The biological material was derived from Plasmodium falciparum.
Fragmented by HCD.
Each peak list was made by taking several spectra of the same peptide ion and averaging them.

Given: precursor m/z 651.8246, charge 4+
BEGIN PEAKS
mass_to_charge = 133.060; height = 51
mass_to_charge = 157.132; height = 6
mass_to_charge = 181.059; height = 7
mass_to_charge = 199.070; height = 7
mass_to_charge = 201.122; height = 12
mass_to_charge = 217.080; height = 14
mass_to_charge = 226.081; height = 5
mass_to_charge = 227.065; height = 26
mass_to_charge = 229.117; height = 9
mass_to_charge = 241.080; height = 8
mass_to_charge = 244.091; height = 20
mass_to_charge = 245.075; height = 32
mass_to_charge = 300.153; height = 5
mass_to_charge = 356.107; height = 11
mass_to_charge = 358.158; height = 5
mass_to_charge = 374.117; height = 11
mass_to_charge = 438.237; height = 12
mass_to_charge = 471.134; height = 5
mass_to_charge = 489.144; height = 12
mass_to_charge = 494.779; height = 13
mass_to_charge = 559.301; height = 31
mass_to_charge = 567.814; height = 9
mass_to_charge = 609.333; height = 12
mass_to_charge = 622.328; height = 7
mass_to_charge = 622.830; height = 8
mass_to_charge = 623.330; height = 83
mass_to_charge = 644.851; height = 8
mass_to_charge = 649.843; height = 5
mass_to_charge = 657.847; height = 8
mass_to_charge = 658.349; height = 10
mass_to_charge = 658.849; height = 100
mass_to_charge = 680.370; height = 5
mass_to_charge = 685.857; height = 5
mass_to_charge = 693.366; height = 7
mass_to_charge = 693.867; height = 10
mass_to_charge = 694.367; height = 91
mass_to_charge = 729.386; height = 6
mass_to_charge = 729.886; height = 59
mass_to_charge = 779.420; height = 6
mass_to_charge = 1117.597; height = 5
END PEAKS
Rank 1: [+144.1021]-EAEK[+144.1021]ELEQAAAVAIDEEDIEN
Posterior probability: 90%
Elemental formula: C104[13C]6H178N26[15N]2O44 | Calculated monoisotopic mass: 2603.2694 Da | Explained intensity: 78% | Backbone bonds with an ion: 9 of 20
Identified fragments: y1 (133.060), internal-ID-CO (201.122), internal-ID (229.117), y2-H2O (244.091), y2-NH3 (245.075), internal-AID (300.153), internal-DEE-H2O (356.107), y3-NH3 (358.158), internal-DEE (374.117), b5^2 (438.237), internal-DEED (489.144), b6^2 (494.779), b7^2 (559.301), b8^2 (623.330), b9-H2O^2 (649.843), b9^2 (658.849), b10-NH3^2 (685.857), b10^2 (694.367), b11^2 (729.886), b12^2 (779.420), b7 (1117.597)